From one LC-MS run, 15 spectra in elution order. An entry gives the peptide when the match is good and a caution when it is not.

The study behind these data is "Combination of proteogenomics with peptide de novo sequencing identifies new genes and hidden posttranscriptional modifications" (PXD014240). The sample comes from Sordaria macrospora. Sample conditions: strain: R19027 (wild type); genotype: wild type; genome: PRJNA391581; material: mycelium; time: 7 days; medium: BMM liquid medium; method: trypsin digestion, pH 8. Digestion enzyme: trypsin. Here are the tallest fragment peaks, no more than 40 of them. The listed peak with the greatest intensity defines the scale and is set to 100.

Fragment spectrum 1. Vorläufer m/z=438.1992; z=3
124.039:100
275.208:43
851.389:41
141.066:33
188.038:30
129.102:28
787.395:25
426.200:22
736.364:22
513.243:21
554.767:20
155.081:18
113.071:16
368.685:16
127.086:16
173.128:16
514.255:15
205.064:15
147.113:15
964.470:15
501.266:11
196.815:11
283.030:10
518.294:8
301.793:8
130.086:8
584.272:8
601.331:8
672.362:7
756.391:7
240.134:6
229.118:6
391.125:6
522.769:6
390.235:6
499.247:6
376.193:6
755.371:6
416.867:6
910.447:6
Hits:
1) GM[+15.9949]GSIDAM[+15.9949]QDKK	99%
Marked peaks: [(129.102, "y1-H2O"), (130.086, "y1-NH3"), (141.066, "b2-CH4SO"), (147.113, "y1"), (205.064, "b2"), (275.208, "y2"), (368.685, "y6 2+"), (390.235, "y3"), (391.125, "int M[+15.9949]QD"), (416.867, "p-CH4SO 3+"), (426.200, "y7 2+"), (501.266, "y4-NH3"), (518.294, "y4"), (522.769, "y10-CH4SO 2+"), (554.767, "y10 2+"), (601.331, "y5-CH4SO"), (672.362, "y6-CH4SO"), (736.364, "y6"), (787.395, "y7-CH4SO"), (851.389, "y7"), (964.470, "y8")]

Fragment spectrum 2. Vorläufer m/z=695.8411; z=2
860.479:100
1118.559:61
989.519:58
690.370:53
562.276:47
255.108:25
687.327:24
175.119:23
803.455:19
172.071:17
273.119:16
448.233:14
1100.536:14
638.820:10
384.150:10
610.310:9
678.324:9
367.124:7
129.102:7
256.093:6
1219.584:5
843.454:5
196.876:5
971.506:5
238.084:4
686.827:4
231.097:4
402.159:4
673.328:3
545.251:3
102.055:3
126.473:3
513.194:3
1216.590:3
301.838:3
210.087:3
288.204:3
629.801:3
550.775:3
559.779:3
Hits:
1) NGTEEGLKNC[+57.0215]IR	99%
Marked peaks: [(102.055, "imm(E)"), (172.071, "b2"), (175.119, "y1"), (231.097, "int TE"), (255.108, "b3-H2O"), (256.093, "b3-NH3"), (273.119, "b3"), (288.204, "y2"), (384.150, "b4-H2O"), (402.159, "b4"), (448.233, "y3"), (513.194, "b5-H2O"), (545.251, "y4-NH3"), (550.775, "y9-H2O 2+"), (559.779, "y9 2+"), (562.276, "y4"), (610.310, "y10 2+"), (638.820, "y11 2+"), (687.327, "p-NH3 2+"), (690.370, "y5"), (803.455, "y6"), (843.454, "y7-NH3"), (860.479, "y7"), (971.506, "y8-H2O"), (989.519, "y8"), (1118.559, "y9")]

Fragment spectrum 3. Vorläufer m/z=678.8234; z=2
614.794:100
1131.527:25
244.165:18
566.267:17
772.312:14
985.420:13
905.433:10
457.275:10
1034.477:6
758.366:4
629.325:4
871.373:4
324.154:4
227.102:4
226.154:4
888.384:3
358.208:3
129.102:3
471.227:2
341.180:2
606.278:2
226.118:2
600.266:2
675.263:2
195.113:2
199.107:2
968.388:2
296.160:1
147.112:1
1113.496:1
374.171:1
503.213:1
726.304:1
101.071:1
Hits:
1) GAPPEFEGDVNPK	99%
Marked peaks: [(101.071, "a2"), (129.102, "y1-H2O"), (147.112, "y1"), (195.113, "int PP"), (199.107, "int PE-CO"), (226.118, "b3"), (226.154, "y2-H2O"), (227.102, "int PE"), (244.165, "y2"), (324.154, "int PPE"), (341.180, "y3-NH3"), (358.208, "y3"), (374.171, "int PEF"), (457.275, "y4"), (503.213, "int PEFE"), (566.267, "y10 2+"), (600.266, "int PPEFE"), (606.278, "y11-NH3 2+"), (614.794, "y11 2+"), (629.325, "y6"), (675.263, "int PEFEGD"), (758.366, "y7"), (905.433, "y8"), (1034.477, "y9"), (1131.527, "y10")]

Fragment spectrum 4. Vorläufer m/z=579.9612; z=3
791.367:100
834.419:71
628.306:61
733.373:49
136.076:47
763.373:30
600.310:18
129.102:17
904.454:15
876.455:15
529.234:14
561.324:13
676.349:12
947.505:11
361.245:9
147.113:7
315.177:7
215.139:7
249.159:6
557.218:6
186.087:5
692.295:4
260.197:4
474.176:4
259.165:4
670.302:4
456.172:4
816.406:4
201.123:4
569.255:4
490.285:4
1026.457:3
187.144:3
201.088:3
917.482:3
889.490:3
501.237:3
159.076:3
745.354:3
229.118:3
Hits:
1) IFIEEMKNGTEEGLK	65%
2) something else	35%
Marked peaks: [(129.102, "y1-H2O"), (147.113, "y1"), (260.197, "y2"), (676.349, "y6"), (733.373, "y7"), (745.354, "b6-H2O"), (763.373, "b6")]

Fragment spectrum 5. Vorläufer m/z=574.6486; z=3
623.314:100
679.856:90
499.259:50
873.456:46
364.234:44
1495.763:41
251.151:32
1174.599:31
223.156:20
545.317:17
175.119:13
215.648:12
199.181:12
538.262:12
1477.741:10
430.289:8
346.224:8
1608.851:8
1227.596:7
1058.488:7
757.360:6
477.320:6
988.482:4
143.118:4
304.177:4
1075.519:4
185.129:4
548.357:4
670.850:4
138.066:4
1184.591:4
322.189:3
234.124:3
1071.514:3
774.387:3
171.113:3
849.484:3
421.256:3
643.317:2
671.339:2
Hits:
1) LLHLAVSDVNDDVRR	99%
Marked peaks: [(143.118, "int AV-CO"), (171.113, "int AV"), (175.119, "y1"), (185.129, "int LA"), (199.181, "a2"), (215.648, "y3 2+"), (223.156, "int LH-CO"), (251.151, "int LH"), (322.189, "int HLA"), (346.224, "b3-H2O"), (364.234, "b3"), (421.256, "int HLAV"), (430.289, "y3"), (477.320, "b4"), (499.259, "y13 3+"), (538.262, "y9 2+"), (545.317, "y4"), (548.357, "b5"), (623.314, "y11 2+"), (643.317, "y5-NH3"), (670.850, "y12-H2O 2+"), (671.339, "y12-NH3 2+"), (679.856, "y12 2+"), (757.360, "y6-NH3"), (774.387, "y6"), (849.484, "b8"), (873.456, "y7"), (988.482, "y8"), (1058.488, "y9-NH3"), (1075.519, "y9"), (1477.741, "y13-H2O"), (1495.763, "y13"), (1608.851, "y14")]

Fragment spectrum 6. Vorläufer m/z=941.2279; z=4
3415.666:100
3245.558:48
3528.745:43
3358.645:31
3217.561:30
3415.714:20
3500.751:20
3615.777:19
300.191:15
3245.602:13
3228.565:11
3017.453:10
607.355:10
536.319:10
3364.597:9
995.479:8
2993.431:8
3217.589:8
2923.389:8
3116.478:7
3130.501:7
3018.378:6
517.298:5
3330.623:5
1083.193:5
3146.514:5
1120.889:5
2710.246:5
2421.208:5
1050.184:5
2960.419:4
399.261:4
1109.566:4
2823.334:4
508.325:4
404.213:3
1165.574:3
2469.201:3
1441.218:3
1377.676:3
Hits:
1) TVVVHAGTDDLGKGGNEESLKTGNAGPRPAC[+57.0215]GVIGISQ	90%
Marked peaks: [(300.191, "b3"), (399.261, "b4"), (404.213, "y4"), (508.325, "a5"), (517.298, "y5"), (536.319, "b5"), (607.355, "b6"), (995.479, "b10"), (1165.574, "b12"), (2469.201, "y25"), (3146.514, "b32"), (3217.589, "a33"), (3228.565, "b33-NH3"), (3245.602, "b33"), (3358.645, "b34"), (3415.714, "b35"), (3528.745, "b36"), (3615.777, "b37")]

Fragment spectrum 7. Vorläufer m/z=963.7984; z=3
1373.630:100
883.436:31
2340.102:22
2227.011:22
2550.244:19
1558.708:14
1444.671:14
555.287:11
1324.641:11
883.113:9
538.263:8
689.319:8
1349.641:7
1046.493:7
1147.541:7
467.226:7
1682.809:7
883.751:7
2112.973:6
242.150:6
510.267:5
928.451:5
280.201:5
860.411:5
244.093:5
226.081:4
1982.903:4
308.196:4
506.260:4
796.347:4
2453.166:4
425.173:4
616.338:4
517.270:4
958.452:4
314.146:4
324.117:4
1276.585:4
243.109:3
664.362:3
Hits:
1) QDPPILNEEGNPHVFGDDIAEAAERR	60%
2) something else	40%
Marked peaks: [(226.081, "b2-H2O"), (244.093, "b2"), (324.117, "b3-NH3"), (664.362, "b6"), (1349.641, "y12"), (1682.809, "y15"), (1982.903, "y18")]

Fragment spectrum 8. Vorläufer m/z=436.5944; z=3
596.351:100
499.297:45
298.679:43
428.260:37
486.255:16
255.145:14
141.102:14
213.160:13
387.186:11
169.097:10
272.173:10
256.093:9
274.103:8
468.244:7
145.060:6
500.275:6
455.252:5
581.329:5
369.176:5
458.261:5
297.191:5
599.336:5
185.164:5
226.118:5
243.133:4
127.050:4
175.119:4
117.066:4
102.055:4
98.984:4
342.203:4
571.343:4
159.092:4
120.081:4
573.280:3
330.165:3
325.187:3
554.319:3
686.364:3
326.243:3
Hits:
1) GSEIVLIPAGVPR	99%
Marked peaks: [(102.055, "imm(E)"), (117.066, "a2"), (127.050, "b2-H2O"), (141.102, "int PA-CO"), (145.060, "b2"), (169.097, "int PA"), (175.119, "y1"), (185.164, "int IV-CO"), (213.160, "int IV"), (226.118, "int PAG"), (243.133, "int EI"), (255.145, "y2-NH3"), (256.093, "b3-H2O"), (272.173, "y2"), (274.103, "b3"), (298.679, "y6 2+"), (325.187, "int PAGV"), (326.243, "int IVL"), (330.165, "int SEI"), (342.203, "int EIV"), (369.176, "b4-H2O"), (387.186, "b4"), (428.260, "y4"), (458.261, "a5"), (468.244, "b5-H2O"), (486.255, "b5"), (499.297, "y5"), (571.343, "a6"), (581.329, "b6-H2O"), (596.351, "y6"), (599.336, "b6")]

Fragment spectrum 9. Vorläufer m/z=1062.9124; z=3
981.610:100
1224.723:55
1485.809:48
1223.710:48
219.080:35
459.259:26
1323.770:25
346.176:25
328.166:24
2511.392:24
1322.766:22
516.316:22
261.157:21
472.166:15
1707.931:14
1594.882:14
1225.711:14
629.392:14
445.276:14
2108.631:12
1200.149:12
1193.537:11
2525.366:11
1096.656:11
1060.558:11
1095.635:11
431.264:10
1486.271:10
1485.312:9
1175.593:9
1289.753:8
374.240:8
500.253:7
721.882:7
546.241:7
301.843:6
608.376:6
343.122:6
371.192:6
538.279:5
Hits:
1) AM[+15.9949]PTFIIFKDGEKVGDVVGANPAAILAALNK	90%
Marked peaks: [(219.080, "b2"), (261.157, "y2"), (328.166, "int PTF-H2O"), (346.176, "int PTF"), (371.192, "int VGDV"), (374.240, "y3"), (445.276, "y4"), (459.259, "int PTFI"), (500.253, "b5-CH4SO"), (516.316, "y5"), (546.241, "b5-H2O"), (629.392, "y6"), (981.610, "y10"), (1095.635, "y11"), (1223.710, "y13"), (1224.723, "y13 iso1"), (1322.766, "y14"), (1323.770, "y14 iso1")]

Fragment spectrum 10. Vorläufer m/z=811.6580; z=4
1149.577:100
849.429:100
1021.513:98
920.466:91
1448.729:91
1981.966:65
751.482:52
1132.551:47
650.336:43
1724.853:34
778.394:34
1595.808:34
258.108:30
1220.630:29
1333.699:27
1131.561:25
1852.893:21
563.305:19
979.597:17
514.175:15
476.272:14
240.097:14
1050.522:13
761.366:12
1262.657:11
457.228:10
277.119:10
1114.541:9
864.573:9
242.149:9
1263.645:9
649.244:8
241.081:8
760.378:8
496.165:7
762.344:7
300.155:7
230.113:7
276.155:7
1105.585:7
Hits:
1) DIKEKLC[+57.0215]YVALDFEQEIQTAAQSSSLEK	99%
Marked peaks: [(230.113, "int QT"), (240.097, "int EQ-H2O"), (242.149, "int IQ"), (258.108, "int EQ"), (276.155, "y2"), (277.119, "int FE"), (300.155, "int ALD"), (476.272, "y4"), (563.305, "y5"), (650.336, "y6"), (760.378, "y14 2+"), (761.366, "y7-NH3"), (778.394, "y7"), (849.429, "y8"), (920.466, "y9"), (1021.513, "y10"), (1050.522, "b8"), (1131.561, "y11-H2O"), (1132.551, "b9-NH3"), (1149.577, "b9"), (1220.630, "b10"), (1262.657, "y12"), (1333.699, "b11"), (1448.729, "b12"), (1595.808, "b13"), (1724.853, "b14"), (1852.893, "b15"), (1981.966, "b16")]

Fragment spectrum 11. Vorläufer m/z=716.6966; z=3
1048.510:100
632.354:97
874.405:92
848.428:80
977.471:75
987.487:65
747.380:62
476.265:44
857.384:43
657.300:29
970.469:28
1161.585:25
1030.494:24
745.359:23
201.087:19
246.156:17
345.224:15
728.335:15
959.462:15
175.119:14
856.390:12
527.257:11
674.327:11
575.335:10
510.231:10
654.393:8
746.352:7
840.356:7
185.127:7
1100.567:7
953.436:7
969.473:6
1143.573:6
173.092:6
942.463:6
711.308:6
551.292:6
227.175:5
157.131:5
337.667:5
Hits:
1) QGLNNFAEILAETDGVMVAR	99%
Marked peaks: [(173.092, "int AE-CO"), (175.119, "y1"), (185.127, "int LA"), (201.087, "int AE"), (227.175, "int IL"), (246.156, "y2"), (345.224, "y3"), (476.265, "y4"), (510.231, "b5-NH3"), (527.257, "b5"), (575.335, "y5"), (632.354, "y6"), (657.300, "b6-NH3"), (674.327, "b6"), (728.335, "b7-NH3"), (745.359, "b7"), (747.380, "y7"), (848.428, "y8"), (856.390, "b8-H2O"), (857.384, "b8-NH3"), (874.405, "b8"), (959.462, "y9-H2O"), (969.473, "b9-H2O"), (970.469, "b9-NH3"), (977.471, "y9"), (987.487, "b9"), (1030.494, "y10-H2O"), (1048.510, "y10"), (1100.567, "b10"), (1143.573, "y11-H2O"), (1161.585, "y11")]

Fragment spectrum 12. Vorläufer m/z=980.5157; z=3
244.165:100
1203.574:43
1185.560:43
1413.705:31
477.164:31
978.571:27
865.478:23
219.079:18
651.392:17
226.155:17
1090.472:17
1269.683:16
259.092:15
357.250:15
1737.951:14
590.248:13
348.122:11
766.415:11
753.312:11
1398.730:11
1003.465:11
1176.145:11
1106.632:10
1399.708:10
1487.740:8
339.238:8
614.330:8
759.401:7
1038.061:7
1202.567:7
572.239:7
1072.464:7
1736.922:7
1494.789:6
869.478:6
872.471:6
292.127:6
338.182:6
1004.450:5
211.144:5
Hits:
1) SMEEIYLHSLPIKEYQIVDFFLPK	99%
Marked peaks: [(211.144, "int LP"), (219.079, "b2"), (226.155, "y2-H2O"), (244.165, "y2"), (259.092, "int EE"), (292.127, "int YQ"), (338.182, "int LHS"), (339.238, "y3-H2O"), (348.122, "b3"), (357.250, "y3"), (477.164, "b4"), (572.239, "b5-H2O"), (590.248, "b5"), (651.392, "y5"), (753.312, "b6"), (759.401, "int PIKEYQ"), (766.415, "y6"), (865.478, "y7"), (978.571, "y8"), (1003.465, "b8"), (1072.464, "b9-H2O"), (1090.472, "b9"), (1106.632, "y9"), (1185.560, "b10-H2O"), (1203.574, "b10"), (1269.683, "y10"), (1398.730, "y11"), (1413.705, "b12")]

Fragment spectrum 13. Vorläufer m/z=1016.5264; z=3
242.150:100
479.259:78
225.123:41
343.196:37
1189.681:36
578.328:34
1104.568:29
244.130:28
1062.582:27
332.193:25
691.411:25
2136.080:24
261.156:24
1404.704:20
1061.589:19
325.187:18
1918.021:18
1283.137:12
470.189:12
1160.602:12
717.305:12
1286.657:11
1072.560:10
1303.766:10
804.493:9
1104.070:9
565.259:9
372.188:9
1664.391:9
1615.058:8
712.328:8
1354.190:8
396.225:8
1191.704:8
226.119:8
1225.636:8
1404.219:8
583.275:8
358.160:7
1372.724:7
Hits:
1) LQTAADELAAM[+15.9949]LNEEELKDAALLVFANK	90%
Marked peaks: [(225.123, "b2-NH3"), (242.150, "b2"), (244.130, "y2-NH3"), (261.156, "y2"), (325.187, "b3-H2O"), (332.193, "y3"), (343.196, "b3"), (358.160, "int DEL"), (372.188, "int QTAA"), (396.225, "b4-H2O"), (479.259, "y4"), (578.328, "y5"), (583.275, "b6-NH3"), (691.411, "y6"), (804.493, "y7"), (1061.589, "y10"), (1189.681, "y11")]

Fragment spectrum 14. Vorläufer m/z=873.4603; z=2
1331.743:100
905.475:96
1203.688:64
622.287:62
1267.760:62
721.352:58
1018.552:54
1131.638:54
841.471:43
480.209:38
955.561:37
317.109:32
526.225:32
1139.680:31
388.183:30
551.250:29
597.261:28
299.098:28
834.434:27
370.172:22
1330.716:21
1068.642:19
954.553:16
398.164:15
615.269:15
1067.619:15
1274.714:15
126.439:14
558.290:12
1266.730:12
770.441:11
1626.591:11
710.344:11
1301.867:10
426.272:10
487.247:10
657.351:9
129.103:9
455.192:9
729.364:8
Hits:
1) DGSGVGAALIALVAAGM[+15.9949]EK	99%
Marked peaks: [(129.103, "y1-H2O"), (299.098, "b4-H2O"), (317.109, "b4"), (398.164, "b5-H2O"), (455.192, "b6-H2O"), (480.209, "y4"), (487.247, "y5-CH4SO"), (526.225, "b7-H2O"), (551.250, "y5"), (597.261, "b8-H2O"), (615.269, "b8"), (622.287, "y6"), (657.351, "y14-NH3 2+"), (710.344, "b9-H2O"), (721.352, "y7"), (770.441, "y8-CH4SO"), (834.434, "y8"), (841.471, "y9-CH4SO"), (905.475, "y9"), (954.553, "y10-CH4SO"), (1018.552, "y10"), (1131.638, "y11"), (1266.730, "y14-CH4SO"), (1330.716, "y14")]

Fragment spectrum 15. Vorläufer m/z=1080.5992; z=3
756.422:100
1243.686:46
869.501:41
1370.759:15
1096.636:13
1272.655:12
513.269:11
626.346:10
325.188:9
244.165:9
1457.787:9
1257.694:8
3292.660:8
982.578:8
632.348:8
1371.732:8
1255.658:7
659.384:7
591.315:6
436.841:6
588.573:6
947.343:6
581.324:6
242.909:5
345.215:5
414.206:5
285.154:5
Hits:
1) VLDGQLPVNHAILGNLQDVFNLLPNLSTPK	90%
Marked peaks: [(244.165, "y2"), (285.154, "int LGN"), (325.188, "int LPN"), (345.215, "y3"), (513.269, "b5"), (626.346, "b6"), (632.348, "int PVNHAI"), (659.384, "y6"), (756.422, "y7"), (869.501, "y8"), (982.578, "y9"), (1096.636, "y10"), (1243.686, "y11"), (1257.694, "b12"), (1370.759, "b13"), (1457.787, "y13")]